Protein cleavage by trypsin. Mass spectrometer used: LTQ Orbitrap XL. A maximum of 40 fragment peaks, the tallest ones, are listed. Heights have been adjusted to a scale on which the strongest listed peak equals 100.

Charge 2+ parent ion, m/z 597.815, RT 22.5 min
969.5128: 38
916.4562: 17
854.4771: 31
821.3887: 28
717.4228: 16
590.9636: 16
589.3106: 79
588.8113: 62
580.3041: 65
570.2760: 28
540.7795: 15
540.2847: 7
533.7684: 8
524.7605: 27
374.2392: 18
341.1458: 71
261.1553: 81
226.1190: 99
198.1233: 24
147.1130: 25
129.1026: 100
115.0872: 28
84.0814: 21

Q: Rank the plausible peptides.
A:
  PQDHSQKLNK | 0.99

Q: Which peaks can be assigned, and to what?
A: 84.0814 [imm K-NH3], 129.1026 [y1-H2O], 147.1130 [y1], 198.1233 [a2], 226.1190 [b2], 261.1553 [y2], 341.1458 [b3], 374.2392 [y3], 524.7605 [b9^2], 540.2847 [y9-H2O^2], 540.7795 [y9-NH3^2], 588.8113 [prec-H2O^2], 589.3106 [prec-H2O^2+i], 717.4228 [y6], 821.3887 [b7], 854.4771 [y7], 916.4562 [b8-H2O], 969.5128 [y8]

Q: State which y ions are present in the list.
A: y1, y2, y3, y6, y7 and y8.

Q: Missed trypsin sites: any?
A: Missed after K7; count 1.